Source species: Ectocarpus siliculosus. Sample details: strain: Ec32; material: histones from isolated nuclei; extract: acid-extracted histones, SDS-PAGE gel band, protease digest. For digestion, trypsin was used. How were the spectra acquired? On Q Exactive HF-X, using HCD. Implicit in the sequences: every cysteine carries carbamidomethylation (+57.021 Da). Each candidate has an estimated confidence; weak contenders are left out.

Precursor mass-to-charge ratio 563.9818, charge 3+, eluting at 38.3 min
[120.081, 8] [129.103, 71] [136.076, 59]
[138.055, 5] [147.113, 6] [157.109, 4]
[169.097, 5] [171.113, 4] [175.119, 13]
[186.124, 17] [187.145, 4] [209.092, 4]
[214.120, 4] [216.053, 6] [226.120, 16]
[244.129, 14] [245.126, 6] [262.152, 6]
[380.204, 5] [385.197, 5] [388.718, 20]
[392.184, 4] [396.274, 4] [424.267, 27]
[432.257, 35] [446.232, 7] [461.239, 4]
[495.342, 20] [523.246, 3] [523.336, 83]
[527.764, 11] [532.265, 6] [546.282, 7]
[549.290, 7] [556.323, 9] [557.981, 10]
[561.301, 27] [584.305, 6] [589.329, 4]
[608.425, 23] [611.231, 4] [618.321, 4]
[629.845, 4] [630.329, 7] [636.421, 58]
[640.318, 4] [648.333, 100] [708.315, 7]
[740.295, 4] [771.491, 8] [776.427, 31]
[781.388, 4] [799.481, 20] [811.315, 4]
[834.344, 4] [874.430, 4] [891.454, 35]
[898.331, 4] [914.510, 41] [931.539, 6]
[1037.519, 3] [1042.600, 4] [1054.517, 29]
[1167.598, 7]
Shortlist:
1. RGPLVIYDKSEGISR 99%
Modified residues: none
Molecular formula: C74H124N22O23
Error: +1.5 ppm
Cleavages seen: 10 of 14
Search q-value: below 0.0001
Source protein: Large ribosomal subunit protein uL4 C-terminal domain-containing protein (Esi_0454_0002, D7G1N6)
Organism: Ectocarpus siliculosus
Observed mass: 1688.924 Da
Order not shown by the fragments: R1-L4, G12-I13
Peak annotations: Imm-Y at 136.076, y1-H2O at 157.109, internal-GI at 171.113, y1 at 175.119, internal-DK at 244.129, y2-NH3 at 245.126, y2 at 262.152, y7-NH3(2+) at 380.204, y7(2+) at 388.718, internal-IYD at 392.184, a4 at 396.274, b4 at 424.267, y4 at 432.257, y8(2+) at 446.232, a5 at 495.342, b5 at 523.336, y9(2+) at 527.764, b10-H2O(2+) at 556.323, prec-H2O(3+) at 557.981, y5 at 561.301, y10(2+) at 584.305, a6 at 608.425, b11(2+) at 629.845, b6 at 636.421, y6 at 648.333, a7 at 771.491, y7 at 776.427, b7 at 799.481, y8-NH3 at 874.430, y8 at 891.454, b8 at 914.510, b9 at 1042.600, y9 at 1054.517, y10 at 1167.598